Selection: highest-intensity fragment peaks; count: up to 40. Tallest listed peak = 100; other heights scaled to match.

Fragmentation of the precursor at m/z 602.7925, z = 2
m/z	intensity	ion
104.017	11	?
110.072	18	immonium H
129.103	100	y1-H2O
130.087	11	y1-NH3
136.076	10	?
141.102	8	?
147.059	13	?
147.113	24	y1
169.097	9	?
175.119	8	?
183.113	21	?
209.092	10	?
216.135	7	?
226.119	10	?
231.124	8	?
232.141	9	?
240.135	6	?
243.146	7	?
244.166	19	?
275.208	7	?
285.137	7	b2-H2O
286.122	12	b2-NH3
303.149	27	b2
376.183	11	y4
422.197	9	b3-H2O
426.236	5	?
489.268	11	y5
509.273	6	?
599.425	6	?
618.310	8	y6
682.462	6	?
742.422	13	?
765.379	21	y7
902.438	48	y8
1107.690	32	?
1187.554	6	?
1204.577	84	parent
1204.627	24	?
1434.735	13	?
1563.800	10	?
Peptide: C(cam)K(me)HFELGGDK
Estimated probability: 90%
PTMs: carbamidomethylation on C1 and methylation on K2 | Theoretical neutral mass: 1203.5706 Da | Precursor mass error: -0.2 ppm | Share of listed intensity explained: 58% | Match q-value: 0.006 | Observed mass: 1203.570 Da | Stretches of unproven order: C1-K2, G7-D9

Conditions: This sample is of Mus musculus origin. The enzyme used for digestion was trypsin. Spectra from Q Exactive HF. Fragment m/z values are singly charged equivalents where a charge could be assigned, and as recorded otherwise.